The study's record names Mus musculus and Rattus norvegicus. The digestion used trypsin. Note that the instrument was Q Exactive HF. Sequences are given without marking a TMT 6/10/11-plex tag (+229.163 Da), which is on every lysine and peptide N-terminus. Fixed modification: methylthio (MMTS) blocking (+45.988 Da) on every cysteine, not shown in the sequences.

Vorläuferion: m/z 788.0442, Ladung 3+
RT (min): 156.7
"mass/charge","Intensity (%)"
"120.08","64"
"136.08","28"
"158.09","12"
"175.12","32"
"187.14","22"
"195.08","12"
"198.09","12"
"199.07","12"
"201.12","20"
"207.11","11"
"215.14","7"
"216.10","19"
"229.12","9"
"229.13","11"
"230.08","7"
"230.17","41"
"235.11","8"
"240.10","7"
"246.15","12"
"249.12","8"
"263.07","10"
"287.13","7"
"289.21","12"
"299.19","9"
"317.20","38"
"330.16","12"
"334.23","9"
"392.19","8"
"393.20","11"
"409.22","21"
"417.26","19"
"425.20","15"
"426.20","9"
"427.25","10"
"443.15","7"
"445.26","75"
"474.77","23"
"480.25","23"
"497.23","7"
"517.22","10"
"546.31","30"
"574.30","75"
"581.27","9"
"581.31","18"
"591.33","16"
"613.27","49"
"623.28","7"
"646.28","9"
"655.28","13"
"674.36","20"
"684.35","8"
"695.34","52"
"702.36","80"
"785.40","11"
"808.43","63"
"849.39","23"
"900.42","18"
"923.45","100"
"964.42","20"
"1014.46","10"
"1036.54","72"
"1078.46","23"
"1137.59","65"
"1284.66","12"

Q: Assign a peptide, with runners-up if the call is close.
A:
#1 SQEQM(ox)DNFTLDINTAYAR (confident)

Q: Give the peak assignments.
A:
m/z 120.08: imm. F
m/z 136.08: imm. Y
m/z 158.09: y1-NH3
m/z 175.12: y1
m/z 187.14: internal-TL-CO
m/z 198.09: internal-NT-H2O
m/z 201.12: internal-LD-CO
m/z 207.11: internal-AY-CO
m/z 215.14: internal-TL
m/z 216.10: internal-NT
m/z 229.12: internal-LD
m/z 229.13: y2-NH3
m/z 230.08: internal-DN
m/z 230.17: cleaved tag
m/z 235.11: internal-AY
m/z 246.15: y2
m/z 249.12: internal-FT
m/z 263.07: internal-M(ox)D
m/z 287.13: internal-NTA
m/z 289.21: a1
m/z 317.20: b1
m/z 330.16: internal-TLD
m/z 392.19: y3-NH3
m/z 409.22: y3
m/z 417.26: a2
m/z 427.25: b2-H2O
m/z 445.26: b2
m/z 480.25: y4
m/z 546.31: a3
m/z 574.30: b3
m/z 581.31: y5
m/z 674.36: a4
m/z 684.35: b4-H2O
m/z 695.34: y6
m/z 702.36: b4
m/z 785.40: b5-CH4SO
m/z 808.43: y7
m/z 849.39: b5
m/z 900.42: b6-CH4SO
m/z 923.45: y8
m/z 964.42: b6
m/z 1014.46: y17-H2O²⁺
m/z 1036.54: y9
m/z 1078.46: b7
m/z 1137.59: y10
m/z 1284.66: y11

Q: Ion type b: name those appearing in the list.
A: b1, b2, b3, b4, b5, b6 and b7.